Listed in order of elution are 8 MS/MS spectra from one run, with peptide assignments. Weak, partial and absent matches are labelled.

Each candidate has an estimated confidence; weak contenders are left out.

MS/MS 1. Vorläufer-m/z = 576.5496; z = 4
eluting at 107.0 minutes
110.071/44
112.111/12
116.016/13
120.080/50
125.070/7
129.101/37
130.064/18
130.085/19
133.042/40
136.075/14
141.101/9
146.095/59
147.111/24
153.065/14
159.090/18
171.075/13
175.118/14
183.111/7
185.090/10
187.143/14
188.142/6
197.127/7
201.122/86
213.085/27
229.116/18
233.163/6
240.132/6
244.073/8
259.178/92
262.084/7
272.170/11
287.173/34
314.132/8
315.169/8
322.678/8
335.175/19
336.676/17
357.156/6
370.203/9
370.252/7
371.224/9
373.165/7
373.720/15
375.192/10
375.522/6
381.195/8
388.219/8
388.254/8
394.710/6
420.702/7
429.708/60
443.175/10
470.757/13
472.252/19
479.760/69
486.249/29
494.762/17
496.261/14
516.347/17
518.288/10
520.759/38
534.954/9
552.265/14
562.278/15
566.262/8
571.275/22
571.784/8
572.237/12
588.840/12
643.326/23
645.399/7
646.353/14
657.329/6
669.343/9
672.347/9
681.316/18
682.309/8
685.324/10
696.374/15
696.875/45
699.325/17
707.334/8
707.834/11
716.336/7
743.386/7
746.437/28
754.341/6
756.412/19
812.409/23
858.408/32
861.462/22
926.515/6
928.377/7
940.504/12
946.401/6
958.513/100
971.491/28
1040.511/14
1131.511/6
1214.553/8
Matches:
* [Delta:H(2)C(2)]-LFTFHADIC[Carbamidomethyl]TLPDTEKQIK [moderate, 75%]
Assigned peaks: {"110.071": "H immonium", "112.111": "a1", "120.080": "F immonium", "129.101": "y1-H2O", "130.085": "y1-NH3", "133.042": "C(cam) immonium", "147.111": "y1", "185.090": "int. PD-CO", "201.122": "int. DI-CO", "213.085": "int. PD", "229.116": "int. DI", "244.073": "int. C[Carbamidomethyl]T-H2O", "259.178": "a2", "262.084": "int. C[Carbamidomethyl]T", "287.173": "b2", "314.132": "int. PDT", "336.676": "b5^2", "371.224": "y3-NH3", "373.720": "y6^2", "388.219": "b3", "388.254": "y3", "420.702": "b7-H2O^2", "429.708": "b7^2", "443.175": "int. PDTE", "470.757": "y8-H2O^2", "479.760": "y8^2", "486.249": "b8^2", "516.347": "y4", "566.262": "b9^2", "672.347": "b5", "699.325": "int. PDTEKQ", "743.386": "b6", "746.437": "y6", "858.408": "b7", "861.462": "y7", "940.504": "y8-H2O", "958.513": "y8", "971.491": "b8", "1131.511": "b9", "1214.553": "b10-H2O"}

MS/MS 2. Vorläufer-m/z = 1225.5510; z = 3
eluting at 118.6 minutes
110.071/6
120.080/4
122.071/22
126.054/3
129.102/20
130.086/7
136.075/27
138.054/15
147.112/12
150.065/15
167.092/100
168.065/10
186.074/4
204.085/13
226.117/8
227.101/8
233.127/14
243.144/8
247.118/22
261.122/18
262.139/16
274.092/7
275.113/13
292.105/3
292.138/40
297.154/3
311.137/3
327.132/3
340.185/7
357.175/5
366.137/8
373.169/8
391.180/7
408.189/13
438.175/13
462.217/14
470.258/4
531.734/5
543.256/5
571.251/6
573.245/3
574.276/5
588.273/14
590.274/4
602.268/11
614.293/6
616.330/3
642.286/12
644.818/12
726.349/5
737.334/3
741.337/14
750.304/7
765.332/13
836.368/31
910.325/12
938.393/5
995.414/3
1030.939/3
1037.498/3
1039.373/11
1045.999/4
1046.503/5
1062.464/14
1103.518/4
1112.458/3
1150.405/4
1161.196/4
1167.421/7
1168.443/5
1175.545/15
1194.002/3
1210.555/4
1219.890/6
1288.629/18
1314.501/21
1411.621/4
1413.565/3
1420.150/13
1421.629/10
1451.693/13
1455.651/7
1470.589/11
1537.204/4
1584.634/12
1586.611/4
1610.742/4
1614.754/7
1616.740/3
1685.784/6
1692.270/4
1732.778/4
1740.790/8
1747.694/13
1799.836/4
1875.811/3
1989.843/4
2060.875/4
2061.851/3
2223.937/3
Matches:
* H[Carbamidomethyl]PYFYAPELLYYANKYNGVFQEC[Carbamidomethyl]C[Carbamidomethyl]QAEDK [moderate, 70%]
Assigned peaks: {"110.071": "H immonium", "120.080": "F immonium", "129.102": "y1-H2O", "130.086": "y1-NH3", "136.075": "Y immonium", "147.112": "y1", "167.092": "a1", "227.101": "int. PE", "233.127": "int. PY-CO", "243.144": "int. NK", "261.122": "int. PY", "262.139": "y2", "292.138": "b2", "311.137": "int. YF", "327.132": "int. YY", "340.185": "int. PEL", "373.169": "y3-H2O", "391.180": "y3", "408.189": "int. PYF", "462.217": "y4", "531.734": "b8^2", "571.251": "int. PYFY", "573.245": "y5-NH3", "574.276": "a4", "588.273": "b9^2", "590.274": "y5", "602.268": "b4", "616.330": "int. PELLY", "642.286": "int. PYFYA", "644.818": "b10^2", "726.349": "b11^2", "737.334": "a5", "750.304": "y6", "765.332": "b5", "836.368": "b6", "938.393": "y15^2", "995.414": "y16^2", "1030.939": "y17^2", "1039.373": "y8", "1045.999": "b16^2", "1046.503": "b16^2 13C", "1062.464": "b8", "1150.405": "y9-NH3", "1175.545": "b9", "1194.002": "y19^2", "1288.629": "b10", "1314.501": "y10", "1411.621": "y23-NH3^2", "1413.565": "y11", "1451.693": "b11", "1455.651": "y24^2", "1470.589": "y12", "1584.634": "y13", "1614.754": "b12", "1685.784": "b13", "1747.694": "y14", "1799.836": "b14", "1989.843": "y16", "2060.875": "y17", "2223.937": "y18"}

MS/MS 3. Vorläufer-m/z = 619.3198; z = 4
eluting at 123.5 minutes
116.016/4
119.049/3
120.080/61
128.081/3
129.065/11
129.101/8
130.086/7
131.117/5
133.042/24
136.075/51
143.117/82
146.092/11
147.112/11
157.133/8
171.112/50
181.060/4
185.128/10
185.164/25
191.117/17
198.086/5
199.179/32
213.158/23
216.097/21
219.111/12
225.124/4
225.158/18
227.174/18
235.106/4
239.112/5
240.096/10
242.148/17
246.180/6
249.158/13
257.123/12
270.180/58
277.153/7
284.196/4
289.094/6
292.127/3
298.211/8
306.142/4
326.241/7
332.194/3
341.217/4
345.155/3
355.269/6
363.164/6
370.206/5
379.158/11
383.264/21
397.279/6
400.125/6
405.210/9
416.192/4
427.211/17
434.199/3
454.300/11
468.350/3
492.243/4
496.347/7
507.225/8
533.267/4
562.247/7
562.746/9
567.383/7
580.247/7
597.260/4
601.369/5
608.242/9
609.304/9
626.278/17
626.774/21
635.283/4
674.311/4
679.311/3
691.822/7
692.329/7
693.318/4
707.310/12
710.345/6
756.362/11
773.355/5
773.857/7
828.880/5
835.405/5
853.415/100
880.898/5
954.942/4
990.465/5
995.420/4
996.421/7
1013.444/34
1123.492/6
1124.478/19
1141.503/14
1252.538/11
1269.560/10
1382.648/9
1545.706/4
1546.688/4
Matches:
* GLVLIAFSQYLQQC[Carbamidomethyl]PFD[Dehydrated]EHVK [moderate, 75%]
* GLVLIAFSQYLQQC[Carbamidomethyl]PFDE[Dehydrated]HVK [very low, 10%]
These differ only in where the modification sits.
Assigned peaks (best match): {"120.080": "F immonium", "129.101": "y1-H2O", "130.086": "y1-NH3", "133.042": "C(cam) immonium", "136.075": "Y immonium", "143.117": "a2", "147.112": "y1", "157.133": "int. IA-CO", "171.112": "b2", "185.128": "int. IA", "185.164": "int. LV-CO", "191.117": "int. AF-CO", "198.086": "int. SQ-H2O", "199.179": "int. LI-CO", "213.158": "int. LV", "216.097": "int. SQ", "219.111": "int. AF", "227.174": "int. LI", "235.106": "int. FS", "242.148": "int. LQ", "246.180": "y2", "249.158": "int. YL-CO", "257.123": "int. QQ", "270.180": "b3", "277.153": "int. YL", "289.094": "int. QC[Carbamidomethyl]", "292.127": "int. QY", "298.211": "int. LIA", "306.142": "int. AFS", "326.241": "int. LVL", "332.194": "int. IAF", "345.155": "int. FSQ-H2O", "355.269": "a4", "363.164": "int. FSQ", "370.206": "int. LQQ", "379.158": "int. SQY", "383.264": "b4", "397.279": "int. VLIA", "405.210": "int. QYL", "427.211": "y7^2", "434.199": "int. AFSQ", "468.350": "a5", "492.243": "int. SQYL", "496.347": "b5", "507.225": "y8^2", "533.267": "int. QYLQ", "562.247": "y9-H2O^2", "562.746": "y9-NH3^2", "567.383": "b6", "608.242": "int. PFD[Dehydrated]EH", "626.278": "y10-H2O^2", "626.774": "y10-NH3^2", "635.283": "y10^2", "691.822": "y11^2", "692.329": "y11^2 13C", "707.310": "int. PFD[Dehydrated]EHV", "756.362": "y6", "773.355": "y12^2", "773.857": "y12^2 13C", "828.880": "y13-NH3^2", "835.405": "y7-H2O", "853.415": "y7", "880.898": "y14^2", "996.421": "y8-NH3", "1013.444": "y8", "1123.492": "y9-H2O", "1124.478": "y9-NH3", "1141.503": "y9", "1252.538": "y10-NH3", "1269.560": "y10", "1382.648": "y11", "1545.706": "y12"}

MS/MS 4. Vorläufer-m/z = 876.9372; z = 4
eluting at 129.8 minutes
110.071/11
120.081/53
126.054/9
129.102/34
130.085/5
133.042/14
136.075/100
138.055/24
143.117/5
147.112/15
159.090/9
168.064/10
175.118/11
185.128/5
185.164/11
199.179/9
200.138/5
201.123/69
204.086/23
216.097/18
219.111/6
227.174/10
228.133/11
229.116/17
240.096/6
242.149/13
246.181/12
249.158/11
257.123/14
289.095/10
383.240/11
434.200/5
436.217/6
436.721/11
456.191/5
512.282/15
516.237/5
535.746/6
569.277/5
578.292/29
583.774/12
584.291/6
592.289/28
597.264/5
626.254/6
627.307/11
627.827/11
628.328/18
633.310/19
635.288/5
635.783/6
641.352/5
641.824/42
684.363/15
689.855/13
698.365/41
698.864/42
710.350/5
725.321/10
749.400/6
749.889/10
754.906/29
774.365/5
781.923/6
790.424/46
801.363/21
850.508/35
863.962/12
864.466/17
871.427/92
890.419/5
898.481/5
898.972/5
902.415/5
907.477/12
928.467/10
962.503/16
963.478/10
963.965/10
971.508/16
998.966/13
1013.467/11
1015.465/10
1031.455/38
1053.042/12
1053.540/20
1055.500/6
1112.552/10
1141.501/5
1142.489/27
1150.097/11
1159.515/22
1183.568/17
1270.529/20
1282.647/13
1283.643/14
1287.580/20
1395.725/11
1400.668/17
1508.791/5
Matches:
* DLGEEH[Carbamidomethyl]FKGLVLIAFSQYLQQC[Carbamidomethyl]PFDEHVK [low, 50%]
* DLGEEHFK[Carbamidomethyl]GLVLIAFSQYLQQC[Carbamidomethyl]PFDEHVK [very low, 15%]
* DLGE[Carbamidomethyl]EHFKGLVLIAFSQYLQQC[Carbamidomethyl]PFDEHVK [very low, 5%]
* DLGEE[Carbamidomethyl]HFKGLVLIAFSQYLQQC[Carbamidomethyl]PFDEHVK [very low, 5%]
These differ only in where the modification sits.
Assigned peaks (best match): {"110.071": "H immonium", "120.081": "F immonium", "129.102": "y1-H2O", "130.085": "y1-NH3", "133.042": "C(cam) immonium", "136.075": "Y immonium", "147.112": "y1", "185.128": "int. IA", "199.179": "int. LI-CO", "201.123": "a2", "216.097": "int. SQ", "219.111": "int. AF", "227.174": "int. LI", "229.116": "b2", "242.149": "int. LQ", "246.181": "y2", "257.123": "int. QQ", "289.095": "int. QC[Carbamidomethyl]", "383.240": "y3", "434.200": "int. AFSQ", "436.217": "y7^2", "512.282": "y4", "516.237": "y8^2", "535.746": "b9^2", "583.774": "b10-NH3^2", "592.289": "b10^2", "626.254": "int. PFDEH", "627.307": "y5", "633.310": "b11-NH3^2", "635.288": "y10-H2O^2", "635.783": "y10-NH3^2", "641.824": "b11^2", "689.855": "b12-NH3^2", "698.365": "b12^2", "698.864": "b12^2 13C", "725.321": "int. PFDEHV", "754.906": "b13^2", "774.365": "y6", "781.923": "b14-NH3^2", "790.424": "b14^2", "863.962": "b15^2", "864.466": "b15^2 13C", "871.427": "y7", "898.481": "b16-H2O^2", "898.972": "b16-NH3^2", "907.477": "b16^2", "962.503": "b17-H2O^2", "971.508": "b17^2", "998.966": "y16^2", "1013.467": "b8", "1031.455": "y8", "1053.042": "b18^2", "1053.540": "b18^2 13C", "1055.500": "y17^2", "1141.501": "y9-H2O", "1142.489": "y9-NH3", "1159.515": "y9", "1183.568": "b10", "1270.529": "y10-NH3", "1282.647": "b11", "1283.643": "b11 13C", "1287.580": "y10", "1395.725": "b12", "1400.668": "y11", "1508.791": "b13"}

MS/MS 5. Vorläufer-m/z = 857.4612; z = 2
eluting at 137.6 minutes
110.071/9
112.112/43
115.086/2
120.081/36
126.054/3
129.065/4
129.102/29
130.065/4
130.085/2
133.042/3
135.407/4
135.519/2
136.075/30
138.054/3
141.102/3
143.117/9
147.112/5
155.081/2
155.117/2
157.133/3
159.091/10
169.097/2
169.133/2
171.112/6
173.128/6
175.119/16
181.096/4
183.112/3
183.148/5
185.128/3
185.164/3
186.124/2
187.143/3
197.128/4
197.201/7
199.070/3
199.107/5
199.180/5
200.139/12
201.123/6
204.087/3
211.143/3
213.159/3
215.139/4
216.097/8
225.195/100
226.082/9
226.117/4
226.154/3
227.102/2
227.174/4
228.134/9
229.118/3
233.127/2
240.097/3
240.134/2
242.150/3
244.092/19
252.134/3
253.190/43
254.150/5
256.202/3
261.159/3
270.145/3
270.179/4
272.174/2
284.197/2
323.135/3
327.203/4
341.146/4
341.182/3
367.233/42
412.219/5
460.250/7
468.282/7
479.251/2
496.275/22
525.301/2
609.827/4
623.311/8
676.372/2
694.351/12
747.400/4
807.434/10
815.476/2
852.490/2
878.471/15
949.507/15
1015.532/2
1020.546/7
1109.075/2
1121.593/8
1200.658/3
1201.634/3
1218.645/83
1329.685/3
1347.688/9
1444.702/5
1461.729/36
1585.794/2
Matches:
* [Delta:H(2)C(2)]-IINEPTAAAIAYGLDR [moderate, 80%]
Assigned peaks: {"112.112": "a1", "136.075": "Y immonium", "143.117": "int. GL-CO", "157.133": "int. AI-CO", "171.112": "int. GL", "175.119": "y1", "181.096": "int. PT-H2O", "185.128": "int. AI", "199.107": "int. PT", "200.139": "int. IN-CO", "201.123": "int. LD-CO", "216.097": "int. NE-CO", "225.195": "a2", "226.082": "int. NE-H2O", "227.102": "int. EP", "228.134": "int. IN", "229.118": "int. LD", "244.092": "int. NE", "252.134": "int. PTA-H2O", "253.190": "b2", "270.145": "int. PTA", "323.135": "int. NEP-H2O", "327.203": "int. AAAI", "341.146": "int. NEP", "341.182": "int. PTAA", "367.233": "b3", "412.219": "int. PTAAA", "460.250": "y4", "468.282": "a4", "479.251": "b4-NH3", "496.275": "b4", "525.301": "int. PTAAAI", "609.827": "y12^2", "623.311": "y5", "694.351": "y6", "747.400": "b7-H2O", "807.434": "y7", "878.471": "y8", "949.507": "y9", "1020.546": "y10", "1121.593": "y11", "1218.645": "y12", "1329.685": "y13-H2O", "1347.688": "y13", "1444.702": "y14-NH3", "1461.729": "y14"}

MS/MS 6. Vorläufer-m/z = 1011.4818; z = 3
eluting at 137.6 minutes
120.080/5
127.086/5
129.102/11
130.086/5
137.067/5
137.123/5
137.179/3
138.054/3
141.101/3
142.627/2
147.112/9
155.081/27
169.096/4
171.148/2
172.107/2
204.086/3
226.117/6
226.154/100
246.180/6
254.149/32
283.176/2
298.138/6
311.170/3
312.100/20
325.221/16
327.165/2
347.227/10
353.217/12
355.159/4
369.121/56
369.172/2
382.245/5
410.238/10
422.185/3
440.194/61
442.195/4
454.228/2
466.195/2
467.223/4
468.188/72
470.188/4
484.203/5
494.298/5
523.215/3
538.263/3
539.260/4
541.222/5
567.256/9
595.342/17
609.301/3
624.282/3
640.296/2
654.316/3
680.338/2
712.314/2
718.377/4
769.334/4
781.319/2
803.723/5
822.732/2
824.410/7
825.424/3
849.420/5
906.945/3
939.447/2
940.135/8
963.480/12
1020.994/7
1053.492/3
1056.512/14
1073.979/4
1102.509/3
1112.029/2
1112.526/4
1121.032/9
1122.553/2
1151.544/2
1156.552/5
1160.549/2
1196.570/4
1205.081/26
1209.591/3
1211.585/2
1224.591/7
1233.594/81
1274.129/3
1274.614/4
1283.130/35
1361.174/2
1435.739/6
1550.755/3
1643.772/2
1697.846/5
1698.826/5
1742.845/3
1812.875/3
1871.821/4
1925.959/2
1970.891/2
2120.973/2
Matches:
* C[Pyro-carbamidomethyl]APGVVGPAEADIDFDIIRNDNDTFTVK [moderate, 70%]
Assigned peaks: {"120.080": "F immonium", "127.086": "int. PG-CO", "129.102": "y1-H2O", "130.086": "y1-NH3", "141.101": "int. AP-CO", "147.112": "y1", "155.081": "int. PG", "169.096": "int. AP", "226.117": "int. APG", "246.180": "y2", "254.149": "int. PGV", "298.138": "int. PAE", "312.100": "b3", "347.227": "y3", "353.217": "int. PGVV", "355.159": "int. GPAE", "369.121": "b4", "410.238": "int. PGVVG", "440.194": "a5", "468.188": "b5", "484.203": "int. PAEAD", "494.298": "y4", "539.260": "a6", "567.256": "b6", "595.342": "y5", "624.282": "b7", "718.377": "y12^2", "824.410": "y7", "849.420": "y14^2", "906.945": "y15^2", "939.447": "y8", "940.135": "y26^3", "963.480": "y16^2", "1020.994": "y17^2", "1053.492": "y9", "1056.512": "y18^2", "1112.029": "y19-H2O^2", "1112.526": "y19-NH3^2", "1121.032": "y19^2", "1156.552": "y20^2", "1196.570": "y21-NH3^2", "1205.081": "y21^2", "1209.591": "y10", "1224.591": "y22-H2O^2", "1233.594": "y22^2", "1274.129": "y23-H2O^2", "1274.614": "y23-NH3^2", "1283.130": "y23^2", "1361.174": "y25^2", "1435.739": "y12", "1550.755": "y13", "1697.846": "y14", "1812.875": "y15", "1925.959": "y16"}

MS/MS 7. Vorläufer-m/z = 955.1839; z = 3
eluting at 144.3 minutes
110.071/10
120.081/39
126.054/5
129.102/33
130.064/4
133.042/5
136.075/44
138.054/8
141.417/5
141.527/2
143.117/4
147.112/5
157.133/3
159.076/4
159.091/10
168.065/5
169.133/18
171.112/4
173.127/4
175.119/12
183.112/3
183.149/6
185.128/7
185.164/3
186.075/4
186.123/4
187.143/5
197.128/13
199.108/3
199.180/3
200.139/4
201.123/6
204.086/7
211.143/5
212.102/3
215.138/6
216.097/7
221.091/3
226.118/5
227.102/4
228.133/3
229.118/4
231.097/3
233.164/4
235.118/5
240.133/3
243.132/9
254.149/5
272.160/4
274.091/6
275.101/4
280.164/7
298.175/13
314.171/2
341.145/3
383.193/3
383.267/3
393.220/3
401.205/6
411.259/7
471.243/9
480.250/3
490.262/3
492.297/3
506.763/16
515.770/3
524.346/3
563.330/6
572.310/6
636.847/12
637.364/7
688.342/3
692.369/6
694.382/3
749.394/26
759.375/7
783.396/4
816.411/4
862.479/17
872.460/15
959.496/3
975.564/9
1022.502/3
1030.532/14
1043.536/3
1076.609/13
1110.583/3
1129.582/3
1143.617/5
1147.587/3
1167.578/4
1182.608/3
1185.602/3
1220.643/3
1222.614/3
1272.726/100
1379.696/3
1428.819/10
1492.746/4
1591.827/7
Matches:
* GTGK[Carbamidomethyl]WTAISALEYGVPVTLIGEAVFAR [low, 40%]
* [Carbamidomethyl]-GTGKWTAISALEYGVPVTLIGEAVFAR [very low, 35%]
These differ only in where the modification sits.
Assigned peaks (best match): {"120.081": "F immonium", "136.075": "Y immonium", "143.117": "int. IG-CO", "157.133": "int. AI-CO", "159.076": "b2", "159.091": "W immonium", "169.133": "int. VP-CO", "171.112": "int. IG", "173.127": "int. IS-CO", "175.119": "y1", "183.112": "int. IS-H2O", "185.128": "int. AI", "187.143": "int. TL-CO", "197.128": "int. VP", "201.123": "int. IS", "215.138": "int. TL", "216.097": "b3", "221.091": "int. YG", "243.132": "int. LE", "254.149": "int. GVP", "272.160": "int. AIS", "280.164": "int. PVT-H2O", "298.175": "int. PVT", "314.171": "int. ALE", "393.220": "y3", "401.205": "int. SALE", "411.259": "int. PVTL", "471.243": "b9-H2O^2", "480.250": "b9^2", "492.297": "y4", "506.763": "b10-H2O^2", "515.770": "b10^2", "524.346": "int. PVTLI", "563.330": "y5", "572.310": "b11^2", "688.342": "b6", "692.369": "y6", "749.394": "y7", "759.375": "b7", "862.479": "y8", "872.460": "b8", "959.496": "b9", "975.564": "y9", "1030.532": "b10", "1076.609": "y10", "1143.617": "b11", "1272.726": "y12", "1428.819": "y14", "1492.746": "b14", "1591.827": "b15"}

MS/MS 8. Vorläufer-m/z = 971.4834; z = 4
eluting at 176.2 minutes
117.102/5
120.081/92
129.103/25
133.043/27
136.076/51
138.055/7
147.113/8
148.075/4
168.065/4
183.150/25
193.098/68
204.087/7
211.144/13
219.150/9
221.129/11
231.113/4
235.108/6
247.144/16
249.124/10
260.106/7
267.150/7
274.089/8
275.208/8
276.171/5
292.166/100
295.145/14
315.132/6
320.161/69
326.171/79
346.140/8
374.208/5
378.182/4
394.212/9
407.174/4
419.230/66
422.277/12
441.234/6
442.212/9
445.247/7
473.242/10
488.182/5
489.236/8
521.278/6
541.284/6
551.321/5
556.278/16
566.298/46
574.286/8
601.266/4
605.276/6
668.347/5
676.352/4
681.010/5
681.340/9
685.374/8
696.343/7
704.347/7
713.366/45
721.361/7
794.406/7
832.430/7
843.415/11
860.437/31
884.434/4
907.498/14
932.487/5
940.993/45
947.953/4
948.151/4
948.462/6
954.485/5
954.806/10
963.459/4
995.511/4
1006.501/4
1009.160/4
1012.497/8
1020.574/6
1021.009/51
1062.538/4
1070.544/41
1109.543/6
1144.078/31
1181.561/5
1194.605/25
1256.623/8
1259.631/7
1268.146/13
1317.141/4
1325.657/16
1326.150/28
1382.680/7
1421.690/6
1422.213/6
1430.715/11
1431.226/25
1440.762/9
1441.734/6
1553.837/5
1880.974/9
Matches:
* [Carbamidomethyl]-YVVFFFYPLDFTFVC[Carbamidomethyl]PTEIIAFSDRAEEFKK [moderate, 75%]
Assigned peaks: {"120.081": "F immonium", "129.103": "y1-H2O", "133.043": "C(cam) immonium", "136.076": "Y immonium", "147.113": "y1", "183.150": "int. PL-CO", "193.098": "a1", "211.144": "int. PL", "219.150": "int. VF-CO", "221.129": "int. FT-CO", "231.113": "int. FT-H2O", "235.108": "int. FS", "247.144": "int. VF", "249.124": "int. FT", "260.106": "int. VC[Carbamidomethyl]", "267.150": "int. FF-CO", "275.208": "y2", "276.171": "int. FK", "292.166": "a2", "295.145": "int. FF", "320.161": "b2", "326.171": "int. PLD", "374.208": "int. YPL", "394.212": "int. VFF", "407.174": "int. FVC[Carbamidomethyl]", "419.230": "b3", "422.277": "y3", "441.234": "int. PTEI", "442.212": "int. FFF", "445.247": "y7-H2O^2", "473.242": "int. PLDF", "488.182": "int. C[Carbamidomethyl]PTE", "489.236": "int. YPLD", "521.278": "int. FYPL", "541.284": "int. VFFF", "551.321": "y4", "566.298": "b4", "574.286": "int. PLDFT", "605.276": "int. FFFY", "681.010": "y17^3", "681.340": "y17^3 13C", "685.374": "a5", "713.366": "b5", "721.361": "int. PLDFTF", "860.437": "b6", "907.498": "y7", "932.487": "y16-NH3^2", "940.993": "y16^2", "1012.497": "y17-NH3^2", "1021.009": "y17^2", "1070.544": "y18^2", "1144.078": "y19^2", "1194.605": "y20^2", "1256.623": "y10", "1259.631": "y21-NH3^2", "1268.146": "y21^2", "1317.141": "y22-NH3^2", "1325.657": "y22^2", "1326.150": "y22^2 13C", "1422.213": "y24-NH3^2", "1430.715": "y24^2", "1431.226": "y24^2 13C", "1440.762": "y12", "1553.837": "y13", "1880.974": "y16"}

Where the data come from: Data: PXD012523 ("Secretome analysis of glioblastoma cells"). The biological material was derived from Homo sapiens. The study asks which proteins glioblastoma cells secrete under hypoxia in a PERK-dependent way. Conditioned serum-free media from LN308 cells were collected after 72 h under hypoxia or normoxia, with or without the PERK inhibitor GSK2606414, and analysed by label-free shotgun proteomics. Sample details: strain: LN308 glioblastoma cell line; material: conditioned medium (secretome); medium: serum-free DMEM; extract: ethanol-precipitated proteins, tryptic digest. Proteins were cut into peptides with trypsin. Instrument: Q Exactive; fragmentation: HCD.